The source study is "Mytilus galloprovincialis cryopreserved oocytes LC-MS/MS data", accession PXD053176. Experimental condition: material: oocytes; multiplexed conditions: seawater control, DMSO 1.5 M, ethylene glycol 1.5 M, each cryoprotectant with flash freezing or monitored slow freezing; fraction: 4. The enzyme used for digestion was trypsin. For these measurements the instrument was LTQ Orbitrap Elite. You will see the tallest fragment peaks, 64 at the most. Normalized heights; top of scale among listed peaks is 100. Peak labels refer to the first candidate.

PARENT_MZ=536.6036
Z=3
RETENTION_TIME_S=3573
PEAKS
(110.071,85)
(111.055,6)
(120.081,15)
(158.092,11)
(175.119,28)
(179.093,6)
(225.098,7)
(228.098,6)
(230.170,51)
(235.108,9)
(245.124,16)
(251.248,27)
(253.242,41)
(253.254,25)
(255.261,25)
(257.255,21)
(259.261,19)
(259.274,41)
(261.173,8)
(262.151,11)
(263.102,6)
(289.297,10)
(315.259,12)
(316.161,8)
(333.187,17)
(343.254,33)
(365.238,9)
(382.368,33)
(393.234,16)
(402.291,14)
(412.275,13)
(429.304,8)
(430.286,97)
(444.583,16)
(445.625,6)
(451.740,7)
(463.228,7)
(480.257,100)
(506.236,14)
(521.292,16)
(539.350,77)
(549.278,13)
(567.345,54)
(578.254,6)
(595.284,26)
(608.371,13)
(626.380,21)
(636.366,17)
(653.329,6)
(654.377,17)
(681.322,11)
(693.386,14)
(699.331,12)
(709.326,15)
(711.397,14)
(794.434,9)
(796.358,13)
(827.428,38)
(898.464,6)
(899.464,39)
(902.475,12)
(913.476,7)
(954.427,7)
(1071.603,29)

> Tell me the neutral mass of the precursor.
1606.789 Da, i.e. (m/z − 1.00728) × 3.

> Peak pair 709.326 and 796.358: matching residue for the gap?
Subtraction gives 87.032, which matches the residue mass of serine (S) (87.032).

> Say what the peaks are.
175.12 y1
262.15 y2
333.19 y3
480.26 y4
595.28 y5
709.33 y6
796.36 y7
954.43 y9
343.25 b1
430.29 b2
567.35 b3
654.38 b4
711.40 b5
158.09 y1-NH3
245.12 y2-NH3
316.16 y3-NH3
463.23 y4-NH3
578.25 y5-NH3
412.28 b2-H2O
636.37 b4-H2O
693.39 b5-H2O
794.43 b6-H2O
315.26 a1
402.29 a2
539.35 a3
626.38 a4
225.10 internal SH
235.11 internal N[Deamidated]F-CO
263.10 internal N[Deamidated]F
110.07 imm H
120.08 imm F
230.17 cleaved tag

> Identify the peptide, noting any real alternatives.
- [TMT6plex]-LSHSGTSNN[Deamidated]FASR	0.99

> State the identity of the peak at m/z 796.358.
m/z 796.358 is labelled y7, which refers to the last 7 residues (SNNFASR), charge 1+.

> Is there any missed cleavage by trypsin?
No site was missed.

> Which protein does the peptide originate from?
Vitellinogen open beta-sheet domain-containing protein (MGAL_10B011716, A0A8B6HL13), residues 1717 to 1729 (other genes whose proteins hold it: 1).